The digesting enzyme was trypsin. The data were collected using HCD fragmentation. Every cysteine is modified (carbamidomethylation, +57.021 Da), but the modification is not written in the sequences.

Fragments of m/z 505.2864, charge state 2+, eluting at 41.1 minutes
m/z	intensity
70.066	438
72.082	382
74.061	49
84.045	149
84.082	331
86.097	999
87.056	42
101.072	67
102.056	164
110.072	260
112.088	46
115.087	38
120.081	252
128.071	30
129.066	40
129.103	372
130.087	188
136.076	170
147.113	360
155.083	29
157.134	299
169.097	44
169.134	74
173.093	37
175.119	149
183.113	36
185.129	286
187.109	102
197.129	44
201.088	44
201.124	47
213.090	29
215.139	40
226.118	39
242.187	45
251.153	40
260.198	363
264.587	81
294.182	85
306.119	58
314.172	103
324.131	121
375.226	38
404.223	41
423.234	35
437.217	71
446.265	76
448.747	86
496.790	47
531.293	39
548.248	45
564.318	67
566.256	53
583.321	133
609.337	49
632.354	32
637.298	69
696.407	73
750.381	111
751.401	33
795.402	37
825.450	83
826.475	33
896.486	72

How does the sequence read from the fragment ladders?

The precursor ion at m/z 505.2864 carries charge 2+, so its neutral mass is 1008.558 Da.

Beginning at water plus a proton (19.018), read the y ions from the C-terminus:
y1 147.113: +128.095 = K
y2 260.198: +113.085 = L/I
y3 375.226: +115.028 = D
y4 446.265: +71.039 = A
y5 583.321: +137.056 = H
y6 696.407: +113.086 = L/I
y7 825.450: +129.043 = E
y8 896.486: +71.036 = A
From the end of the y ladder to the whole peptide (MH+): 113.08 = L/I

b ions: N-terminus first, starting mass one proton (1.007):
b2 185.129: +184.122 = a gap that could be A + L/I
b3 314.172: +129.043 = E
b5 564.318: +250.146 = a gap that could be H + L/I
b 750.381: +186.063 = a gap that could be W, or A + D, or E + G
Step from the final b ion to the whole peptide (MH+ - H2O): 241.17 = a gap that could be K + L/I

The peptide comes out as LAELHADLK, calculated mass 1008.560 Da. The ladders do not distinguish L from I.

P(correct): 99%
Ion assignments: 86.097 (L/I immonium), 129.103 (y1-H2O), 260.198 (y2), 147.113 (y1), 84.082 (K-NH3 immonium), 157.134 (a2), 185.129 (b2), 110.072 (H immonium), 130.087 (y1-NH3), 102.056 (E immonium), 84.045 (E-H2O immonium), 583.321 (y5), 324.131 (internal-HAD), 750.381 (b7), 314.172 (b3), 448.747 (y8^2), 825.450 (y7), 446.265 (y4), 696.407 (y6), 896.486 (y8), 437.217 (internal-LHAD), 564.318 (b5), 242.187 (y2-H2O), 201.088 (internal-AE), 404.223 (y7-H2O^2), 251.153 (internal-LH), 375.226 (y3), 173.093 (internal-AE-CO), 423.234 (b8-H2O^2)